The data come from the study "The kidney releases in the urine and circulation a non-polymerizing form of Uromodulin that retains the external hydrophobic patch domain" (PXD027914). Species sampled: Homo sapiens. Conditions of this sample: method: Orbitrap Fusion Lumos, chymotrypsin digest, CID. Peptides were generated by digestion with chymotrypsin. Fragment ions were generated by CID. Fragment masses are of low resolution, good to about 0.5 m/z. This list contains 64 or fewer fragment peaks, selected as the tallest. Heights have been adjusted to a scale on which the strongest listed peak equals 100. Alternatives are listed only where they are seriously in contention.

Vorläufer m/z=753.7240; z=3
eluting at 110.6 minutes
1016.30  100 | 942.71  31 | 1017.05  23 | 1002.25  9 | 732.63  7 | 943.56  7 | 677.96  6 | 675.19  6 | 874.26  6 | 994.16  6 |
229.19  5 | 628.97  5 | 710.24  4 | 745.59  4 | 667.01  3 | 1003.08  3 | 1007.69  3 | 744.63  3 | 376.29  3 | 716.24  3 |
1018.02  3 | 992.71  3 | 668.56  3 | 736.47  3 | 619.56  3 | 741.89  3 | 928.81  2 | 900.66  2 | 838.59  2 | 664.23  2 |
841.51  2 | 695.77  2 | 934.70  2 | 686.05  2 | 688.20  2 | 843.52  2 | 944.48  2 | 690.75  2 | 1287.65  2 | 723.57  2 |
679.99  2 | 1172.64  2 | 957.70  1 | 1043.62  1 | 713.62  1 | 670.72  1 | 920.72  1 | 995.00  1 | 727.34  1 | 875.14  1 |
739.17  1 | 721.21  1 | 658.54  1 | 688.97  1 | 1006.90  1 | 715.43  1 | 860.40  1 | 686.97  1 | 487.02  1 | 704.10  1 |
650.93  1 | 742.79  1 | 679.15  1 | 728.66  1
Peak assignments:
229.19 y_2
376.29 y_3
841.51 y_7
900.66 y_15²⁺
992.71 y_17²⁺
695.77 y_18³⁺
838.59 b_15²⁺
874.26 b_16²⁺
942.71 b_17²⁺
1016.30 b_18²⁺
Call: SSTAITRQVVEN(deam)MTRAHFPL
Est. probability: 98%
Elemental formula: C97H159N29O31S; Monoisotopic mass: 2258.1478 Da; Precursor error: +1.1 ppm; Explained intensity: 50%; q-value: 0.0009; Protein's organism: Homo sapiens; Observed mass: 2258.150 Da; Order not fixed by the main ion series: A4-I5, T6-M13, T14-R15, P19-L20